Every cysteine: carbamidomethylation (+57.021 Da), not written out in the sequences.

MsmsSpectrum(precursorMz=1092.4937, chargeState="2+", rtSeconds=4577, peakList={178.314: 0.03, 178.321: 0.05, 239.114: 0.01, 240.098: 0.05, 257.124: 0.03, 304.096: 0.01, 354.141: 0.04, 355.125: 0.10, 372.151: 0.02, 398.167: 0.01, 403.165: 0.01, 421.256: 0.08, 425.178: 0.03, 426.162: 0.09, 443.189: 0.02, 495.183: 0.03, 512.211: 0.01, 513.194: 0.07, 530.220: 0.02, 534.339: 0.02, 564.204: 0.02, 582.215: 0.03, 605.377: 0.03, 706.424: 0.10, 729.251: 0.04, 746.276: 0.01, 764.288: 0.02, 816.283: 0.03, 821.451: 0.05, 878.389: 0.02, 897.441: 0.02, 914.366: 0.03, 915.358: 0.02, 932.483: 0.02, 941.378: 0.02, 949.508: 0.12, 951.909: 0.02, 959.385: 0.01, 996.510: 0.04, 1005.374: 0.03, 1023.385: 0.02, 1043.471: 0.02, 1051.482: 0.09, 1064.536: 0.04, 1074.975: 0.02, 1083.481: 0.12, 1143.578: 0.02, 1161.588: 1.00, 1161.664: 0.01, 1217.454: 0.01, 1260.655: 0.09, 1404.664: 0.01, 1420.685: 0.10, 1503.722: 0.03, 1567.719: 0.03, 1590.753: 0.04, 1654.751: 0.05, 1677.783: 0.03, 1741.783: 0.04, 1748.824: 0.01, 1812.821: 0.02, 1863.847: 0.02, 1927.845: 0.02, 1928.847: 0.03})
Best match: QQN[+0.9840]ASSM[+15.9949]CVPDQDTAIRVF - 0.99
Backbone bonds with an ion: 15 of 18
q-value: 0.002
Measured neutral mass: 2182.973 Da
Stretches of unproven order: R17-F19
Identified fragments:
239.114 → b2-H2O
240.098 → b2-NH3
257.124 → b2
354.141 → b3-H2O
355.125 → b3-NH3
372.151 → b3
421.256 → y3
425.178 → b4-H2O
426.162 → b4-NH3
443.189 → b4
512.211 → b5-H2O
513.194 → b5-NH3
530.220 → b5
534.339 → y4
605.377 → y5
706.424 → y6
746.276 → b7-H2O
764.288 → b7
821.451 → y7
932.483 → y8-NH3
949.508 → y8
951.909 → b17-NH3++
959.385 → b9-CH4SO
1005.374 → b9-H2O
1023.385 → b9
1064.536 → y9
1083.481 → precursor-H2O++
1143.578 → y10-H2O
1161.588 → y10
1217.454 → b11-H2O
1260.655 → y11
1420.685 → y12
1503.722 → y13-CH4SO
1567.719 → y13
1590.753 → y14-CH4SO
1654.751 → y14
1677.783 → y15-CH4SO
1741.783 → y15
1748.824 → y16-CH4SO
1812.821 → y16
1863.847 → y17-CH4SO
1927.845 → y17
1928.847 → y17 M+1

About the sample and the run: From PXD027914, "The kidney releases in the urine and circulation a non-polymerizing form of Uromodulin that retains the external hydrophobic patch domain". The origin of the sample is Homo sapiens. Recorded for this sample: method: Orbitrap Fusion Lumos, chymotrypsin digest, EThcD. Digestion protease: chymotrypsin. Fragmentation type: HCD.